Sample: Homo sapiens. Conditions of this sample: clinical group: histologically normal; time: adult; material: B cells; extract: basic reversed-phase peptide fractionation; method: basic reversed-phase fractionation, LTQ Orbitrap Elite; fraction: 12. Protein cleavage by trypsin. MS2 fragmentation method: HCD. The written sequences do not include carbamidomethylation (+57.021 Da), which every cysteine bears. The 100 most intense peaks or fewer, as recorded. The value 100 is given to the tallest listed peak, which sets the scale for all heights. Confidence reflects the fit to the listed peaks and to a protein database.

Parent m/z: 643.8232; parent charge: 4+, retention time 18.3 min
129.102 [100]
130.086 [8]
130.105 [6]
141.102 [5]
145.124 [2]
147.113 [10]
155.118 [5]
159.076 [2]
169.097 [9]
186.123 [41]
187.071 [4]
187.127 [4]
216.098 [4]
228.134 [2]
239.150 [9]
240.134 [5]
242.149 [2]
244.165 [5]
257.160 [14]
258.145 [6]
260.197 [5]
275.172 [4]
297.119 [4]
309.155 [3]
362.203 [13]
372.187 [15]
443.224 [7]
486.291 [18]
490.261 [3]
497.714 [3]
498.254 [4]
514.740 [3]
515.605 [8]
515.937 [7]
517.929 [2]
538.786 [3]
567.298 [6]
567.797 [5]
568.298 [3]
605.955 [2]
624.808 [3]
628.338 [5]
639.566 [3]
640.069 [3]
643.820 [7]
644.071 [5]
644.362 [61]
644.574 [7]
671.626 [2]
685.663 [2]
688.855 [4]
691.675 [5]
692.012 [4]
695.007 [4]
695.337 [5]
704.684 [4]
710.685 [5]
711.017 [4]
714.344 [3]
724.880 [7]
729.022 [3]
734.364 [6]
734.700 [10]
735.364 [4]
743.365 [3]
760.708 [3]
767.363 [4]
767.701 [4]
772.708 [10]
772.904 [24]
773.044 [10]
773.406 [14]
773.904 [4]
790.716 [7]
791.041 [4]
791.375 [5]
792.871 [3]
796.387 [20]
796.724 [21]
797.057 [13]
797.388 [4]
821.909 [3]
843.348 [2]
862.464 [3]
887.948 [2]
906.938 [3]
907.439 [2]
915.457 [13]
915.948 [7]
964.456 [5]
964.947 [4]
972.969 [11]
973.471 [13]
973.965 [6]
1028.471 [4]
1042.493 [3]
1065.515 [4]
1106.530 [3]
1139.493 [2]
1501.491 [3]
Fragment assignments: 129.102 [y1-18]; 186.123 [b2]; 772.904 [y14^2]; 796.724 [y23^3 M+1]; 796.387 [y23^3]; 372.187 [b4]; 773.406 [y14^2 M+1]; 257.160 [b3]; 797.057 [y23^3 M+2]; 973.471 [y18^2 M+1]; 362.203 [y3]; 915.457 [y17^2]; 972.969 [y18^2]; 147.113 [y1]; 734.700 [y21^3 M+1]; 772.708 [y22^3]; 773.044 [y22^3 M+1]; 239.150 [b3-18]; 169.097 [b2-17]; 515.605 [y14^3]; 130.086 [y1-17]; 643.820 [parent^4]; 515.937 [y14^3 M+1]; 443.224 [b5]; 258.145 [y2-17]; 734.364 [y21^3]; 130.105 [y1-18 M+1]; 567.298 [y10^2]; 973.965 [y18^2 M+2]; 644.071 [parent^4 M+1]; 710.685 [y20^3]; 695.337 [b21^3 M+1]; 240.134 [b3-17]; 628.338 [b7]; 964.456 [y18-17^2]; 691.675 [y19^3]; 567.797 [y10^2 M+1]; 216.098 [QS internal]; 692.012 [y19^3 M+1]; 187.071 [AD internal]; 711.017 [y20^3 M+1]; 688.855 [y12^2]; 695.007 [b21^3]; 275.172 [y2]; 773.904 [y14^2 M+2]; 797.388 [y23^3 M+3]; 1028.471 [b11]; 187.127 [b2 M+1]; 639.566 [parent-17^4]; 514.740 [b11^2]; 906.938 [y17-17^2]; 743.365 [b8]; 862.464 [y8]; 568.298 [y10^2 M+2]; 490.261 [y4]; 624.808 [y11^2]; 907.439 [y17-17^2 M+1]; 242.149 [LQ internal]; 159.076 [AS internal]
Candidate: GKADAGKDGNNPAKN[+0.9840]RDASTLQSQK 99%
Mods: deamidation on N15
Precursor mass error: -0.0 ppm
Bonds covered: 16 of 24
From protein: High mobility group nucleosome-binding domain-containing protein 4 (HMGN4, O00479)
Location: 58-82
Protein's organism: Homo sapiens
Measured neutral mass: 2571.264 Da
Stretches of unproven order: G1-K2, G9-N11, P12-A13, R16-D17, A18-L21